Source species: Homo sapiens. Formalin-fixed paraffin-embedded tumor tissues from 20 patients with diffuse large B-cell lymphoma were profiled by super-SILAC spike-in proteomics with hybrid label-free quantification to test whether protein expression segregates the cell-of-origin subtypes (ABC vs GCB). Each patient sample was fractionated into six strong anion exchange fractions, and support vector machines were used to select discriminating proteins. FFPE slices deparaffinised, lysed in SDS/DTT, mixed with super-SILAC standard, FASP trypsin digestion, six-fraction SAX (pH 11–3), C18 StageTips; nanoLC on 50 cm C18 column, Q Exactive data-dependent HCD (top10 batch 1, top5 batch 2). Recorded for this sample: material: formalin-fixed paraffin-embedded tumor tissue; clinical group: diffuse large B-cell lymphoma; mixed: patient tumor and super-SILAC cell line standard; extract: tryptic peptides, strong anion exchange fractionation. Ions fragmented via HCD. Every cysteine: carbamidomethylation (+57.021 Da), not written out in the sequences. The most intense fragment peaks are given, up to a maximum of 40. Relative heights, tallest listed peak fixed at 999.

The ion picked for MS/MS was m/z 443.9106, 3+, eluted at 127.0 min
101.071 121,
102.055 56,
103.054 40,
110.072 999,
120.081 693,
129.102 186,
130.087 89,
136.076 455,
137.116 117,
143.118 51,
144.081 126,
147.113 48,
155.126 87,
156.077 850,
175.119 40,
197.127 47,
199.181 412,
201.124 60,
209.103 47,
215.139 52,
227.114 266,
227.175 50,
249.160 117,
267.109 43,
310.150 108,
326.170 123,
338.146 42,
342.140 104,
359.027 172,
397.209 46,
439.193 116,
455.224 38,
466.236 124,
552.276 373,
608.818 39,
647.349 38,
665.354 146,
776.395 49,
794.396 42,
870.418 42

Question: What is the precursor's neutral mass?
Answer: In daltons, 1328.710, from (m/z − 1.00728) × 3.

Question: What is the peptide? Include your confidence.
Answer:
- LLTAHELPLDAH | 0.99

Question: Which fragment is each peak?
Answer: y1 (156.08), y2 (227.11), y3 (342.14), y4 (455.22), y5 (552.28), y7 (794.40), y8++ (466.24), y11++ (608.82), b2 (227.18), b6 (665.35), y2-H2O (209.10), y7-H2O (776.40), b6-H2O (647.35), a2 (199.18), LT-H2O internal (197.13), LT internal (215.14), HE internal (267.11), TAH internal (310.15), PLD internal (326.17), AHE internal (338.15), PLDA internal (397.21), TAHE internal (439.19), Imm-E (102.06), Imm-H (110.07)

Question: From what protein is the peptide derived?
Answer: Splicing factor Cactin (CACTIN, Q8WUQ7), residues 563 to 574.